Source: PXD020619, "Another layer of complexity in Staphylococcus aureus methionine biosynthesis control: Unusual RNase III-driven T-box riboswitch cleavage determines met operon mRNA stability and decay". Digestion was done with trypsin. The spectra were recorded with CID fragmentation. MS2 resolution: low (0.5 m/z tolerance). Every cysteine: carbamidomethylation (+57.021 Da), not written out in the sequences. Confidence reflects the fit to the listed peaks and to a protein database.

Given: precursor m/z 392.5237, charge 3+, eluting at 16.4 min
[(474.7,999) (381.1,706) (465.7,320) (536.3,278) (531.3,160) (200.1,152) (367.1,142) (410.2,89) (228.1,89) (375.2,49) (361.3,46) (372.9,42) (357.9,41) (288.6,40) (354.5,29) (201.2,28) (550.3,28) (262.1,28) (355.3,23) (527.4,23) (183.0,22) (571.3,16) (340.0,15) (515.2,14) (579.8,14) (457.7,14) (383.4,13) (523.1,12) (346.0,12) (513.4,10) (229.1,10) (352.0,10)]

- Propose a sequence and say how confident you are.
  NLENEGKEDK
Conf.: 0.99
Not ruled out: n/a

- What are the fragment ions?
  262.1 [y2 +DK], 288.6 [y5^2+ +GKE], 410.2 [y7^2+ +NE], 474.7 [y8^2+ +E], 531.3 [y9^2+ +L], 228.1 [b2 +NL], 465.7 [y8-H2O^2+], 200.1 [a2]

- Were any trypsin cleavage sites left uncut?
  The enzyme failed to cut after K7, giving a count of 1.

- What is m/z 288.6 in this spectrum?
  What appears at m/z 288.6 is y5^2+, namely the last 5 residues (GKEDK), charge 2+.

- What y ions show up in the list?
  y2, y5, y7, y8 and y9.